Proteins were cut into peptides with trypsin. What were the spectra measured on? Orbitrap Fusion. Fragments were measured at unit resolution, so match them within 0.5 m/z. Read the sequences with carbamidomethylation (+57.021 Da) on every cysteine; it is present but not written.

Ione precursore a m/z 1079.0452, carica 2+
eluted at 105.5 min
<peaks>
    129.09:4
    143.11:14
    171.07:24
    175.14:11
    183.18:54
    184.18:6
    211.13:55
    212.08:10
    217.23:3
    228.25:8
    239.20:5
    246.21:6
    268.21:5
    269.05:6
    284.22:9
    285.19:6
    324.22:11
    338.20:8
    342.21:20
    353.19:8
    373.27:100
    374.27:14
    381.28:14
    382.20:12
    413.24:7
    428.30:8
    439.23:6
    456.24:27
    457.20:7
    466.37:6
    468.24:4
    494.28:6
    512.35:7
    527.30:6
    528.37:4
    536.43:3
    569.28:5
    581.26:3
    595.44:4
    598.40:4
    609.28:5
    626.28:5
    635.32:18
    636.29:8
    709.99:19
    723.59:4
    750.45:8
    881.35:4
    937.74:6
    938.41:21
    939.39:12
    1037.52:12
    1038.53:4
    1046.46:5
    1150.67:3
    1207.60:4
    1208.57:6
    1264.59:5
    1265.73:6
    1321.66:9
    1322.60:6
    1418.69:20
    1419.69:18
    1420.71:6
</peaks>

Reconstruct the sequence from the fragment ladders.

Precursor m/z 1079.0452 at 2+ works out to 2156.076 Da neutral mass.

The y ladder begins at 19.018 (water plus a proton) and is read from the C-terminus:
y1 175.14: +156.12 = R
y3 373.27: +198.13 = a gap, perhaps P + T, or V + V
y5 635.32: +262.05 = a gap, perhaps D + F, or D + M(+15.99), or M + M, or V + Y
y6 750.45: +115.13 = D
y7 881.35: +130.90 = M
y8 938.41: +57.06 = G
y9 1037.52: +99.11 = V
y10 1150.67: +113.15 = L/I
y11 1207.60: +56.93 = G
y12 1264.59: +56.99 = G
y13 1321.66: +57.07 = G
y14 1418.69: +97.03 = P
Subtracting the last y ion from MH+: 738.39 = an open gap

With a proton (1.007) as the starting point, the b ladder from the N-terminus reads:
b2 171.07: +170.06 = a gap, perhaps A + V, or G + L/I
b3 284.22: +113.15 = L/I
b4 381.28: +97.06 = P
b5 494.28: +113.00 = L/I

Given the precursor mass, the b ion at 494.28 and the y ion at 1418.69 break bonds that are 245.12 apart: a gap, perhaps M + N

Reading, N- to C-terminus: <gap 170.06>LPL<gap 245.12>PGGGLVGMD<gap 262.05><gap 198.13>R (unresolved stretches are given as masses). I and L are not distinguished.

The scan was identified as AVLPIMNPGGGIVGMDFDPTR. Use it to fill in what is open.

AV accounts for the 170.06 gap (calc. 170.106).
MN accounts for the 245.12 gap (calc. 245.083).
FD accounts for the 262.05 gap (calc. 262.095).
PT accounts for the 198.13 gap (calc. 198.100).
Whole peptide: calculated 2156.076 Da, measured 2156.076.

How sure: 99%
Fragment ions: 143.11 -> a2, 171.07 -> b2, 175.14 -> y1, 284.22 -> b3, 353.19 -> a4, 373.27 -> y3, 374.27 -> y3 iso1, 381.28 -> b4, 466.37 -> a5, 494.28 -> b5, 635.32 -> y5, 636.29 -> y5 iso1, 709.99 -> y14++, 750.45 -> y6, 881.35 -> y7, 938.41 -> y8, 939.39 -> y8 iso1, 1037.52 -> y9, 1038.53 -> y9 iso1, 1150.67 -> y10, 1207.60 -> y11, 1264.59 -> y12, 1321.66 -> y13, 1322.60 -> y13 iso1, 1418.69 -> y14, 1419.69 -> y14 iso1